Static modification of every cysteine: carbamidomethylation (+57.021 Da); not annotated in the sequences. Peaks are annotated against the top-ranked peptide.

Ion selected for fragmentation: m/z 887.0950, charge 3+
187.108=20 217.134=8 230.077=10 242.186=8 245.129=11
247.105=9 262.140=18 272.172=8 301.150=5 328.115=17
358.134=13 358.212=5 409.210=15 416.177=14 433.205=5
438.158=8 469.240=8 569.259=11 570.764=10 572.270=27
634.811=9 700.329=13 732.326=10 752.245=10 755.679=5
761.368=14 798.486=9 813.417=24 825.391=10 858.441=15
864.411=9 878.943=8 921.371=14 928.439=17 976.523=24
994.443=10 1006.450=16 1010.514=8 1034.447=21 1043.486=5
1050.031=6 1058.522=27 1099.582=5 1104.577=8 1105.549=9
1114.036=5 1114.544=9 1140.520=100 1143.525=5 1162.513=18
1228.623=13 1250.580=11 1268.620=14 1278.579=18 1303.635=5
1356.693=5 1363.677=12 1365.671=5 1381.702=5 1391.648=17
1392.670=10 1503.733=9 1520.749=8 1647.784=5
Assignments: y2 at 262.140, y3 at 409.210, y4 at 572.270, y5 at 700.329, y6 at 813.417, y7 at 928.439, y9 at 1140.520, y9²⁺ at 570.764, y10 at 1268.620, y10²⁺ at 634.811, y11 at 1381.702, b2 at 187.108, b3 at 301.150, b4 at 438.158, b9 at 921.371, b10 at 1034.447, b12 at 1278.579, b13 at 1391.648, y11-H2O at 1363.677, a10 at 1006.450, a12 at 1250.580, internal-PF-CO at 217.134, internal-LK at 242.186, internal-PF at 245.129, internal-PDD at 328.115, internal-LPF at 358.212, internal-PSGNL at 469.240, internal-PDDIQ at 569.259
Plausible peptides:
#1 SVNDQPSGNLPFLKPDDIQYFDK, carrying a sodium ion in place of a proton (+21.982 Da) at an undetermined site | fairly confident
From protein: Splicing factor 3B subunit 1 (SF3B1, O75533)
Taxon: Homo sapiens
Observed mass: 2658.263 Da

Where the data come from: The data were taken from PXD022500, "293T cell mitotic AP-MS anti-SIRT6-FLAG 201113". Origin (species): Homo sapiens. The digest was prepared with trypsin. Fragmentation by HCD; spectra measured on Q Exactive HF.